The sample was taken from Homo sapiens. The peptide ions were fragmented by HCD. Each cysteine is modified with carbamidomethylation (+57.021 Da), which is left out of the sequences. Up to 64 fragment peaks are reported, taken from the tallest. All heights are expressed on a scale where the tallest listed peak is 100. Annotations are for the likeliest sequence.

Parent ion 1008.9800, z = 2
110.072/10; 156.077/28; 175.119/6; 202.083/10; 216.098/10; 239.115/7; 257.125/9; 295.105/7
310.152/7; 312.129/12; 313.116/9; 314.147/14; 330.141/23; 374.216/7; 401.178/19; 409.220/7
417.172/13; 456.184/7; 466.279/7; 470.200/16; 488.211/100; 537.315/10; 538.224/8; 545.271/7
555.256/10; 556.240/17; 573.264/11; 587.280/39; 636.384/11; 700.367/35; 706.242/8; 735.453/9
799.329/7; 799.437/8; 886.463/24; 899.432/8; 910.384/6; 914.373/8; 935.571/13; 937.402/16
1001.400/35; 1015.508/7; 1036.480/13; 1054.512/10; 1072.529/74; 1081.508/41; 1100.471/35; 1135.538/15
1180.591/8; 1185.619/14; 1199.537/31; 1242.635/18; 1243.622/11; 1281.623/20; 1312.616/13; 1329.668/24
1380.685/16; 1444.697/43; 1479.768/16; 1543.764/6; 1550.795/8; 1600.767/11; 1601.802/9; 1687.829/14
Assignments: 156.077 y1 +H, 257.125 y2 +T, 314.147 y3 +G, 401.178 y4 +S, 488.211 y5 +S, 587.280 y6 +V, 700.367 y7 +L, 799.437 y8 +V, 886.463 y9 +S, 1015.508 y10 +E, 1072.529 y11 +G, 1185.619 y12 +I, 1242.635 y13 +G, 1329.668 y14 +S, 1444.697 y15 +D, 1543.764 y16 +V, 1687.829 y18 +SG, 202.083 b2 +NS, 330.141 b3 +Q, 417.172 b4 +S, 573.264 b6 +GV, 239.115 y2-18, 470.200 y5-18, 1054.512 y11-18, 899.432 y19-18^2+, 312.129 b3-18, 313.116 b3-17, 456.184 b5-18, 555.256 b6-18, 556.240 b6-17, 545.271 a6, 216.098 SQ internal, 110.072 imm. H
Sequence: NSQSGVDSGIGESVLVSSGTH
Match confidence: 99%
Mods: none; Theoretical neutral mass: 2015.9396 Da; Bond coverage: 19 of 20; Protein match: STE20-related kinase adapter protein beta (STRADB, Q9C0K7); Position in protein: 303-323; Species: Homo sapiens; Observed mass: 2015.945 Da